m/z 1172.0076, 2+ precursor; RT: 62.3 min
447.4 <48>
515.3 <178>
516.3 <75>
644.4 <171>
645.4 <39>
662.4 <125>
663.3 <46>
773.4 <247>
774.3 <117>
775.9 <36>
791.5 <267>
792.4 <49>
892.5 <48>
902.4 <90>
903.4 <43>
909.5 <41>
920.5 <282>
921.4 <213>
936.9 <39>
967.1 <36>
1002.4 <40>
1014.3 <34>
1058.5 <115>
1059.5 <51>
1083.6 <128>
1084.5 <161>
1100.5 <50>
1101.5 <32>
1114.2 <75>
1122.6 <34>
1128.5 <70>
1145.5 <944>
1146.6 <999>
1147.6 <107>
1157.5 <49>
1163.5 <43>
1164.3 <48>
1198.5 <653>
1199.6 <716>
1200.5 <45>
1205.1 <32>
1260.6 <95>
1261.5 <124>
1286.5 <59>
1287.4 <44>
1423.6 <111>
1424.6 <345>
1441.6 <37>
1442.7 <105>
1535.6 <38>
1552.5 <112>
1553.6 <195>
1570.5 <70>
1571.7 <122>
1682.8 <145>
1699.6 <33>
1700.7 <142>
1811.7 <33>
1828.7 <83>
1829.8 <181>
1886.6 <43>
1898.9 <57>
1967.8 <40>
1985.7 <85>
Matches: {"[TMT6plex]-ESSEEEYDSGVEEEGWPR": "99%"}
Precursor mass error: -0.8 ppm
Bonds covered: 9 of 17
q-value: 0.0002
Organism: Homo sapiens
Observed mass: 2342.001 Da
Stretches of unproven order: E1-E4, G10-V11, G15-R18
Fragment matches: 515.3 is y4 or b3-H2O, 644.4 is y5 or b4-H2O, 662.4 is b4, 663.3 is b4 isotope, 773.4 is y6 or b5-H2O, 791.5 is b5, 792.4 is b5 isotope, 892.5 is a6, 902.4 is y7 or b6-H2O, 920.5 is b6, 921.4 is b6 isotope, 1058.5 is y9, 1059.5 is y9 isotope, 1083.6 is b7, 1128.5 is y10-NH3, 1145.5 is y10, 1198.5 is b8, 1260.6 is y11, 1423.6 is y12, 1424.6 is b11-NH3, 1441.6 is b11, 1535.6 is y13-NH3, 1552.5 is y13 or b12-H2O, 1699.6 is b13, 1828.7 is b14, 1967.8 is y17-NH3

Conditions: The sample was sourced from Homo sapiens. Conditions of this sample: fraction: 2. Proteins were cut into peptides with trypsin. For these measurements the instrument was Orbitrap Fusion Lumos and fragmentation was done by CID. Low-resolution MS/MS; allow 0.5 m/z on fragment masses.